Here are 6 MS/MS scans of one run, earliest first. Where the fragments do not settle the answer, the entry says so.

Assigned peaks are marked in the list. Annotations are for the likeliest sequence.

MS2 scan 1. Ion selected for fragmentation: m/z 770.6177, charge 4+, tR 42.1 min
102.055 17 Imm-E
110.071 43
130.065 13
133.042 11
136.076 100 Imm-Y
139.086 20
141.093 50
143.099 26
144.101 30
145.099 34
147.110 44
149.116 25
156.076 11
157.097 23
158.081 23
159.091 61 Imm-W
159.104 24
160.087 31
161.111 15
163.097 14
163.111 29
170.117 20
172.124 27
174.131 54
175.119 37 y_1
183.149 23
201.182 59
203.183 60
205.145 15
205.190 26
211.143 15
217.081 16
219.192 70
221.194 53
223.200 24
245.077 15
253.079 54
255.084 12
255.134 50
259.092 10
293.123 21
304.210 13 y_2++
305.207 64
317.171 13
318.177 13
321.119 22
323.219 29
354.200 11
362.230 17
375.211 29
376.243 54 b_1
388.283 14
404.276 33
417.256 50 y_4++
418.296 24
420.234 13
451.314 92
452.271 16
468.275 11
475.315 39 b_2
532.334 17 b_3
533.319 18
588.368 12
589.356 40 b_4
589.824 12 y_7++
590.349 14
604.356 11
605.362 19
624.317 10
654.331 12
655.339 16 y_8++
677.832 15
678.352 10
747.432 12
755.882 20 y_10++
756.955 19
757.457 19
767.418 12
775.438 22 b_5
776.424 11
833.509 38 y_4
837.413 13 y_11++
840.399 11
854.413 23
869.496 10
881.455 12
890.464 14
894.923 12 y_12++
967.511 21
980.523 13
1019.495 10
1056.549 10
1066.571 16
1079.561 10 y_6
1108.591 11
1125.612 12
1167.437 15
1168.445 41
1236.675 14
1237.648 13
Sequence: [iTRAQ8plex]-AVGGWNEGSEDYSNMVMDPEK[iTRAQ8plex]R - near certain, 99%
PTMs: an iTRAQ 8-plex tag on the N-terminus and an iTRAQ 8-plex tag on K21; Monoisotopic mass: 3078.4636 Da; Precursor error: -7.1 ppm; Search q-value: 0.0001; Source protein: Chitinase 4 (C7M84_014264, A0A3R7Q3K5); Residues: 104-125; Neutral mass: 3078.442 Da

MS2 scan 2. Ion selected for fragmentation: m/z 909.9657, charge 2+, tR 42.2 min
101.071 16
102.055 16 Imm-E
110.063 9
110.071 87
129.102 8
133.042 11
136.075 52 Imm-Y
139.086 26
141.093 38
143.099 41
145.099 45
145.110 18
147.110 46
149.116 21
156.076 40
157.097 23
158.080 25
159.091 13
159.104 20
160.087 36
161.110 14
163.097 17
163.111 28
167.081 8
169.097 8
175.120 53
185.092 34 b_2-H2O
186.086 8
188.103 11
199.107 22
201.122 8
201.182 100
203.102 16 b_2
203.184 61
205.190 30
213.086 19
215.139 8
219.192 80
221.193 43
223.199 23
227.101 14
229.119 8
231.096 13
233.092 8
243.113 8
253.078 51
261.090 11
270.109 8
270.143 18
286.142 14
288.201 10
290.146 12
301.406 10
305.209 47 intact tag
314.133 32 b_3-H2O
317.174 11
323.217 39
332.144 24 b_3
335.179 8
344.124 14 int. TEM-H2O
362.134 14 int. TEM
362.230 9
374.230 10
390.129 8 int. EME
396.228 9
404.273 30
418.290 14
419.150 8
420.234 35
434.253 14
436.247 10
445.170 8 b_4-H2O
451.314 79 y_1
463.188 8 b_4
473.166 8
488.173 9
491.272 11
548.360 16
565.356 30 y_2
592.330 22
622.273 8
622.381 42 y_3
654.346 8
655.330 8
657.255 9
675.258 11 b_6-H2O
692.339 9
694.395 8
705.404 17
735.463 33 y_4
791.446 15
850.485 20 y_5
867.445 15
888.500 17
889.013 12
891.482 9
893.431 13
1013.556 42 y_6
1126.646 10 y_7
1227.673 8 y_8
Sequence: TTEMETIYDLGNK[iTRAQ8plex] - very likely, 90%
PTMs: an iTRAQ 8-plex tag on K13; Monoisotopic mass: 1817.9024 Da; Precursor error: +7.9 ppm; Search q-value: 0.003; Neutral mass: 1817.917 Da

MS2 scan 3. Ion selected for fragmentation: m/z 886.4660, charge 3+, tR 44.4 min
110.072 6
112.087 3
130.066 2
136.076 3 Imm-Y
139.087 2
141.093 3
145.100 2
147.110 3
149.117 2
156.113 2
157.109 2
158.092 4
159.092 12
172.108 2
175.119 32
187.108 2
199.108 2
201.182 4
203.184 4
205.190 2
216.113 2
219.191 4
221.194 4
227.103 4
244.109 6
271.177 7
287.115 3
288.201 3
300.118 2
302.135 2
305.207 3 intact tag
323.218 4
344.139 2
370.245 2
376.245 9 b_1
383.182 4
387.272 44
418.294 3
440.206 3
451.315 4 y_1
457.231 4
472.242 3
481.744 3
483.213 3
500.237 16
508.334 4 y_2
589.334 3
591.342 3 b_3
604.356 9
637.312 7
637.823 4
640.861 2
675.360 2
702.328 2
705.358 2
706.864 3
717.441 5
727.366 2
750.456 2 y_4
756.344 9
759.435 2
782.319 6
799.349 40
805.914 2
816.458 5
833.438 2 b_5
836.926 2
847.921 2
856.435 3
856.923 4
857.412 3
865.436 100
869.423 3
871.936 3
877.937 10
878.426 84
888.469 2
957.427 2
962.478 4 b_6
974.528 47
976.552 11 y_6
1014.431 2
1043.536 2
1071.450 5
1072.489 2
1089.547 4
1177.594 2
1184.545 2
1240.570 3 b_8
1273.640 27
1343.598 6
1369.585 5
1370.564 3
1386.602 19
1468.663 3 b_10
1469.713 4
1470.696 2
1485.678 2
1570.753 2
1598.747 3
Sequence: [iTRAQ8plex]-ASQNQEYDVEIVPEIEGK[iTRAQ8plex] selected as M+1 - likely, 75%
Neutral mass: 2656.376 Da (M+1 peak)

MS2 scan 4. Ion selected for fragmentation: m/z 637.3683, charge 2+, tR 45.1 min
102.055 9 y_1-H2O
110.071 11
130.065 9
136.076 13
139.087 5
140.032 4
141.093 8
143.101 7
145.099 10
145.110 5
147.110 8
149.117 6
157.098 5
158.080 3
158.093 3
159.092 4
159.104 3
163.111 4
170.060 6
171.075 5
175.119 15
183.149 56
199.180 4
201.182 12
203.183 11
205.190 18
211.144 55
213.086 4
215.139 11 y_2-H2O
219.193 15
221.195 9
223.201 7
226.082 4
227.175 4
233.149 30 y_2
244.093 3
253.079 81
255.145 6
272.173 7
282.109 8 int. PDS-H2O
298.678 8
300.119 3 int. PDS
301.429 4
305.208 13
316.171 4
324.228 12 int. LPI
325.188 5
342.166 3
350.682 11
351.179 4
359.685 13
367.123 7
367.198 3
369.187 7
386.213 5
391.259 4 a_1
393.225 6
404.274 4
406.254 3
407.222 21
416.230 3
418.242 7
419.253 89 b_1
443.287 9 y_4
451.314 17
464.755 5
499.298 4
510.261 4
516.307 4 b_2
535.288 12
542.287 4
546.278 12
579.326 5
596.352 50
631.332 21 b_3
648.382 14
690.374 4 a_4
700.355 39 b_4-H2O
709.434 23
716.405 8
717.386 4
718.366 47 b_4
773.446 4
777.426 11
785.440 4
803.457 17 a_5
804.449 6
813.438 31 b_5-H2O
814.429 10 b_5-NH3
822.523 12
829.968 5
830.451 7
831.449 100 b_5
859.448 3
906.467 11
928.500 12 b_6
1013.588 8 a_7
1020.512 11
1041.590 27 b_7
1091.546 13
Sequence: [iTRAQ8plex]-NPDSLPIIT - near certain, 99%
PTMs: an iTRAQ 8-plex tag on the N-terminus; Monoisotopic mass: 1272.7232 Da; Precursor error: -0.9 ppm; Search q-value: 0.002; Source protein: VWFA domain-containing protein (C7M84_015310, A0A423SR26); Residues: 592-600; Neutral mass: 1272.722 Da

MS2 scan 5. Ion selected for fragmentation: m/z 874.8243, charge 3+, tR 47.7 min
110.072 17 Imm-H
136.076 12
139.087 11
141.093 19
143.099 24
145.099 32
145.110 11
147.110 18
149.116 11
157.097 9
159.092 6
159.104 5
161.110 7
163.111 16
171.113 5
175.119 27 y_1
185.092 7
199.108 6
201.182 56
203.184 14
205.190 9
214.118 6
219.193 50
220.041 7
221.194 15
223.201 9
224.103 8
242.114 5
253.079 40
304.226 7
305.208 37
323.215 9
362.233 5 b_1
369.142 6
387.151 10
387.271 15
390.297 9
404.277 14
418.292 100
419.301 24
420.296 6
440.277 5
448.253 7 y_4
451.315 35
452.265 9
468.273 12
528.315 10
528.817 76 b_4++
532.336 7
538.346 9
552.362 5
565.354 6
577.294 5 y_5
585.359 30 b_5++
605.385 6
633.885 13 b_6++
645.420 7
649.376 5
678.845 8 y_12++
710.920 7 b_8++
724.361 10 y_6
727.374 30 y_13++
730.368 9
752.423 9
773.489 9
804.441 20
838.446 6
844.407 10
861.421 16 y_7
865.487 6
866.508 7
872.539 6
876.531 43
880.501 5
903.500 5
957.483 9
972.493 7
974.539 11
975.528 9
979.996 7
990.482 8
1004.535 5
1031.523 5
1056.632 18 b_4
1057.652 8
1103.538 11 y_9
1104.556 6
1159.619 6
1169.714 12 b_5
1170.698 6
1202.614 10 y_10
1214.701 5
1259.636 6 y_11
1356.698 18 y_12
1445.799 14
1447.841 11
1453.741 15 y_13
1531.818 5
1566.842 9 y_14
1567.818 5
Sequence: [iTRAQ8plex]-GK[iTRAQ8plex]FDLPPGVLEHFETATR - near certain, 99%
PTMs: an iTRAQ 8-plex tag on the N-terminus and an iTRAQ 8-plex tag on K2; Monoisotopic mass: 2621.4427 Da; Precursor error: +3.2 ppm; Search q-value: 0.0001; Neutral mass: 2621.451 Da

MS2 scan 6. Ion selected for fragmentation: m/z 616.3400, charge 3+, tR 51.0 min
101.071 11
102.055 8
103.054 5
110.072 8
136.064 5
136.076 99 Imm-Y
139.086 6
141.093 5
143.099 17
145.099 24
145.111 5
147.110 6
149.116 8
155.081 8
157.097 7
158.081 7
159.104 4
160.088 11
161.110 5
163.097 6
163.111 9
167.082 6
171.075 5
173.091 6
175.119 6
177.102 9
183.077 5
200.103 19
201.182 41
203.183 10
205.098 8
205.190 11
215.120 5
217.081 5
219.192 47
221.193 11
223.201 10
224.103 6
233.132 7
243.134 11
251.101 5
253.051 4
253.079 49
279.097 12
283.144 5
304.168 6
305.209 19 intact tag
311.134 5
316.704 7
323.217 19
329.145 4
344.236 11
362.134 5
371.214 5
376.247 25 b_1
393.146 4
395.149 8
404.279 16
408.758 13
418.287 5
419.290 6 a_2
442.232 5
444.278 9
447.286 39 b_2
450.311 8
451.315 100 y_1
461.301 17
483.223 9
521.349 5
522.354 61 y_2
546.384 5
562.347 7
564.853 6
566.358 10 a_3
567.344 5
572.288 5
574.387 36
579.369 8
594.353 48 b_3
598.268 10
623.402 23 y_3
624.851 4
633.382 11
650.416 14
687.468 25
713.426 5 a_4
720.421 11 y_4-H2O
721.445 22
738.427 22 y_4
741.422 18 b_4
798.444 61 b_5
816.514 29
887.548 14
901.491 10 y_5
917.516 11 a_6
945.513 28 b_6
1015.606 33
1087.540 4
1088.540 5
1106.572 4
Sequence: [iTRAQ8plex]-AAFFGFYDTAK[iTRAQ8plex] selected as M+1 - near certain, 99%
PTMs: an iTRAQ 8-plex tag on the N-terminus and an iTRAQ 8-plex tag on K11; Monoisotopic mass: 1844.9922 Da; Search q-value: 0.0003; Neutral mass: 1845.998 Da (M+1 peak)

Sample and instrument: The sample was sourced from Penaeus vannamei. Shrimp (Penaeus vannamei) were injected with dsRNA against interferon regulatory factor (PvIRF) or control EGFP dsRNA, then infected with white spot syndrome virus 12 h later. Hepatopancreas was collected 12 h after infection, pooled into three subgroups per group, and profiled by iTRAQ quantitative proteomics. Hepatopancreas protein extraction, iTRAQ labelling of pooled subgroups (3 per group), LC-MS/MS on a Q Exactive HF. Experimental condition: material: hepatopancreas; treatment: white spot syndrome virus infection; time: 12 h post infection. The digest was prepared with trypsin. The instrument was Q Exactive HF.